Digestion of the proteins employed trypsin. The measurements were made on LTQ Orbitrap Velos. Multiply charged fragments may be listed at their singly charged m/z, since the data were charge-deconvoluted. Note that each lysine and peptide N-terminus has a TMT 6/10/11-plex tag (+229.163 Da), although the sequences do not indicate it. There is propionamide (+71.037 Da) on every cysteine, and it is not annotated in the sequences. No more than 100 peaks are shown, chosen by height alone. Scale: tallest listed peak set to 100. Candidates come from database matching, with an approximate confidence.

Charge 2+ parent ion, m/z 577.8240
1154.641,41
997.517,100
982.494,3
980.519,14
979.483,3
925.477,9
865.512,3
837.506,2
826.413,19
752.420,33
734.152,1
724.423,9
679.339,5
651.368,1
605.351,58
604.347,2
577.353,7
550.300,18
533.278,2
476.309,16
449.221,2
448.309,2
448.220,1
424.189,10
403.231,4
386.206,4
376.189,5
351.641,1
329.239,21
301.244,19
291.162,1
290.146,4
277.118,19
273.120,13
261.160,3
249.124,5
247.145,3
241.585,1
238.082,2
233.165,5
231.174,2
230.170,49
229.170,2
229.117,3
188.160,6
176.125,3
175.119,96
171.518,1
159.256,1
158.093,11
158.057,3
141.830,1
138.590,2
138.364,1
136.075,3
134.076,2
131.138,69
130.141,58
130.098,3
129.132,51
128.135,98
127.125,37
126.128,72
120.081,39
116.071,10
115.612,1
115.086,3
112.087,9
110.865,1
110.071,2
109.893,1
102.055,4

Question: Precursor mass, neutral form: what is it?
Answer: Multiplying (m/z − 1.00728) by 2 gives a neutral mass of 1153.633 Da.

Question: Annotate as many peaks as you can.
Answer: 175.119 -> y1 +R | 290.146 -> y2 +D | 403.231 -> y3 +I | 550.300 -> y4 +F | 679.339 -> y5 +E | 826.413 -> y6 +F | 329.239 -> b1 +V | 476.309 -> b2 +F | 605.351 -> b3 +E | 752.420 -> b4 +F | 865.512 -> b5 +I | 158.093 -> y1-NH3 | 273.120 -> y2-NH3 | 386.206 -> y3-NH3 | 533.278 -> y4-NH3 | 301.244 -> a1 | 448.309 -> a2 | 724.423 -> a4 | 837.506 -> a5 | 1154.641 -> p | 229.117 -> ID internal | 233.165 -> FI-CO internal | 249.124 -> FE-CO internal | 261.160 -> FI internal | 277.118 -> FE internal | 376.189 -> FID internal | 424.189 -> FEF internal | 102.055 -> imm. E | 112.087 -> imm. R-NH3 | 120.081 -> imm. F | 230.170 -> intact tag | 126.128 -> reporter ion | 127.125 -> reporter ion | 128.135 -> reporter ion | 129.132 -> reporter ion | 130.141 -> reporter ion | 131.138 -> reporter ion | 176.125 -> y1 13C | 231.174 -> intact tag 13C

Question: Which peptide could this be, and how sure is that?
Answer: VFEFIDR (confidence 0.99)

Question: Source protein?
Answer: ABC-type oligopeptide transporter ABCB9 (Abcb9, Q9JJ59), residues 475 to 481.

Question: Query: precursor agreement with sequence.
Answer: Calculation gives m/z 577.8240, hence an error of 0.0 ppm.

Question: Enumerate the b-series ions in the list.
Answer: b1, b2, b3, b4 and b5.

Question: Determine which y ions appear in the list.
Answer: y1, y2, y3, y4, y5 and y6.